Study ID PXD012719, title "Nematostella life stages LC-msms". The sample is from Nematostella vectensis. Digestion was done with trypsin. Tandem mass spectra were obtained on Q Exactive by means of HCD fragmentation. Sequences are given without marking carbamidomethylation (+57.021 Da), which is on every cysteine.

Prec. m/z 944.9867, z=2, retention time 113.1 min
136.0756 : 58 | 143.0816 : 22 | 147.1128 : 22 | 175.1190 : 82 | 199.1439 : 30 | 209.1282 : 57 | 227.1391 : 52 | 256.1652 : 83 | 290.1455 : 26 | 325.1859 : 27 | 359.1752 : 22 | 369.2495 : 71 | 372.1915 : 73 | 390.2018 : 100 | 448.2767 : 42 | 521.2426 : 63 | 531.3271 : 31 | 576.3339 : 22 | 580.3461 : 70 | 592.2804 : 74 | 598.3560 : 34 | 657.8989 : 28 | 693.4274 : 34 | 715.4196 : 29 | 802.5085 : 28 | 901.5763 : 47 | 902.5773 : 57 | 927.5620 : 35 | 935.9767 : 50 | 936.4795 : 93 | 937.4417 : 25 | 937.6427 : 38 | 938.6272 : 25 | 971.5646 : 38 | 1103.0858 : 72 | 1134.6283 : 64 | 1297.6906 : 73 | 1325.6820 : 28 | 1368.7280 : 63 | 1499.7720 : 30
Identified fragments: 175.1190 y1; 290.1455 y2; 531.3271 y4; 971.5646 y8; 1134.6283 y9; 1297.6906 y10; 1368.7280 y11; 1499.7720 y12; 227.1391 b2; 390.2018 b3; 521.2426 b4; 592.2804 b5; 209.1282 b2-H2O; 372.1915 b3-H2O; 199.1439 a2; 935.9767 parent-H2O²⁺; 936.4795 parent-NH3²⁺; 136.0756 imm(Y)
Proposed peptide: [+26.0157]-LSYMAYYNNLVLKDR
Confidence: 0.90
Calculated mass: 1887.9553 Da; Precursor mass error: +1.9 ppm; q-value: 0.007; Source protein: Vitellogenin (NEMVEDRAFT_v1g205229, A7S177); Location: 677-691; Stretches of unproven order: L1-S2, N8-V11, L12-K13